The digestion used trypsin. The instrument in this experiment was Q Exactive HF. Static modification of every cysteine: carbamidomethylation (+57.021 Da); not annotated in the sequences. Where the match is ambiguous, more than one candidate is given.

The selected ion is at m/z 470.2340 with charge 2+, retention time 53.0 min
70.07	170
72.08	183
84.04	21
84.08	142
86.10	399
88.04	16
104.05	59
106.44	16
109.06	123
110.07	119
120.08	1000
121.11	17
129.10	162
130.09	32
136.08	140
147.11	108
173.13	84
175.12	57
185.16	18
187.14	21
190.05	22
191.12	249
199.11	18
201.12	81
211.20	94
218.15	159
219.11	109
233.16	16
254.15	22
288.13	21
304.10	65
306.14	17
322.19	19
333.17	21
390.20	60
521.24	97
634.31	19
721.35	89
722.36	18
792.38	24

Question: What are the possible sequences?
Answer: FASLMGDAK 99%

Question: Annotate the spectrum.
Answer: y1 (147.11); y2 (218.15); y4 (390.20); y5 (521.24); y6 (634.31); y7 (721.35); y8 (792.38); b2 (219.11); b3 (306.14); y1-H2O (129.10); y1-NH3 (130.09); y2-NH3 (201.12); b3-H2O (288.13); a2 (191.12); MGD internal (304.10); immonium K-NH3 (84.08); immonium L/I (86.10); immonium D (88.04); immonium M (104.05); immonium F (120.08)

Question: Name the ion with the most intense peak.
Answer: m/z 120.08 represents immonium F, namely the immonium ion of phenylalanine.